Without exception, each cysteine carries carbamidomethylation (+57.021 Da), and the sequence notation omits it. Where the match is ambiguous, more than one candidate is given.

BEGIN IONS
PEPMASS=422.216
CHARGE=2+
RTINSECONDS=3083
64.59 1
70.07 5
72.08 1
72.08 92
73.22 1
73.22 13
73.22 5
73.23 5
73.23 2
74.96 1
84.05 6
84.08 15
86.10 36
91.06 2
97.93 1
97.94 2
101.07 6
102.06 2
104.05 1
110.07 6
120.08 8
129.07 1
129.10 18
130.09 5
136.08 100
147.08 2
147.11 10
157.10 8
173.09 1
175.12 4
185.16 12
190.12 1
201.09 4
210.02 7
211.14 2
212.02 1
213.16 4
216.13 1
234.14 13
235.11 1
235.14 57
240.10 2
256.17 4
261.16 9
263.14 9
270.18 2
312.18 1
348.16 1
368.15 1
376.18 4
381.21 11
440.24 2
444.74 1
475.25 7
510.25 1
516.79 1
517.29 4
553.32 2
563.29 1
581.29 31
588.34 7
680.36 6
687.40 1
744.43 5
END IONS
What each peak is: 147.11 y1, 234.14 y2, 381.21 y3, 510.25 y4, 581.29 y5, 680.36 y6, 263.14 b2, 129.10 y1-H2O, 130.09 y1-NH3, 216.13 y2-H2O, 235.14 a2, 173.09 AE-CO internal, 201.09 AE internal, 235.11 FS internal, 348.16 AEF internal, 72.08 V immonium, 84.05 E-H2O immonium, 84.08 K-NH3 immonium, 102.06 E immonium, 120.08 F immonium, 136.08 Y immonium
Possible identities:
1. YVAEFSK, near certain, 99%
Elemental formula: C40H58N8O12 | Theoretical neutral mass: 842.4174 Da | Matched intensity: 68% | Bond coverage: 6 of 6 | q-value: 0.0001 | Protein match: 14-3-3 domain-containing protein (NEMVEDRAFT_v1g104509, A7S4S2) | Location: 132-138 | Protein's organism: Nematostella vectensis | Neutral mass: 842.417 Da
Likely also present: VGVLVDNK, charge 2, m/z 422.25; its peaks: 157.10 b2, 256.17 b3, 261.16 y2, 376.18 y3, 475.25 y4, 687.40 y6, 744.43 y7

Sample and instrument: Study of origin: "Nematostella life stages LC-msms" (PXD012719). The specimen is from Nematostella vectensis. Digestion was done with trypsin. Precursors were fragmented using HCD; instrument: Q Exactive.